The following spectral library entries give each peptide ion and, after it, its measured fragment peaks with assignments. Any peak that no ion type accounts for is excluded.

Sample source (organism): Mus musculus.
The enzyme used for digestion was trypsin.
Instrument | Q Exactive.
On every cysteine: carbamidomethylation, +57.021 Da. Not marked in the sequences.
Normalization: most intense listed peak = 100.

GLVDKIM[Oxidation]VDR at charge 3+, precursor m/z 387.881
158.092 16% y_1-NH3
171.112 30% b_2
175.119 100% y_1
270.182 3% b_3
273.118 4% y_2-NH3
290.145 8% y_2
343.195 4% int VDK
357.216 27% int DKI
380.705 11% y_6-NH3 2+
414.732 12% y_7-CH4SO 2+
438.220 4% y_7-NH3 2+
446.731 62% y_7 2+
456.281 14% int LVDK
464.265 12% y_8-CH4SO 2+
472.251 92% y_4-CH4SO
487.259 10% y_8-H2O 2+
496.263 37% y_8 2+
536.249 68% y_4
585.334 96% y_5-CH4SO
649.333 70% y_5
713.426 22% y_6-CH4SO
777.431 15% y_6
828.456 24% y_7-CH4SO
892.455 18% y_7
Est. probability: 0.99

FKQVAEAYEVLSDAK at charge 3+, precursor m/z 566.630
200.140 21% y_2-H2O
201.124 73% y_2-NH3
218.150 45% y_2
420.208 80% y_4
533.293 99% y_5
632.360 100% y_6
703.384 30% b_6
761.406 79% y_7
774.415 31% b_7
Est. probability: 0.99

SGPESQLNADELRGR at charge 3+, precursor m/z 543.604
155.081 5% int GP
158.092 5% y_1-NH3
175.119 56% y_1
199.107 17% int PE-CO
216.097 13% int SQ
227.102 17% int PE
242.149 5% int QL
251.167 5% y_4 2+
315.687 13% y_5 2+
465.739 11% y_8 2+
495.587 31% y_13 3+
522.288 29% y_9 2+
577.803 6% y_10-NH3 2+
586.310 19% y_10 2+
629.828 100% y_11 2+
685.348 23% y_12-H2O 2+
685.840 16% y_12-NH3 2+
694.347 46% y_12 2+
742.874 17% y_13 2+
743.374 19% y_13 2+ iso1
913.447 4% y_8-NH3
Est. probability: 0.99

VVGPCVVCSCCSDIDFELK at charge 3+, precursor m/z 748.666
171.149 23% a_2
199.143 15% b_2
260.197 21% y_2
315.113 19% int GPC
390.091 24% int CSC-H2O
408.100 15% int CSC
414.183 25% int VGPC
513.250 74% b_5
536.308 25% y_4
584.321 21% a_6
612.317 69% b_6
651.334 60% y_5
711.389 55% b_7
764.421 25% y_6
879.438 55% y_7
966.480 88% y_8
1126.513 100% y_9
Est. probability: 0.99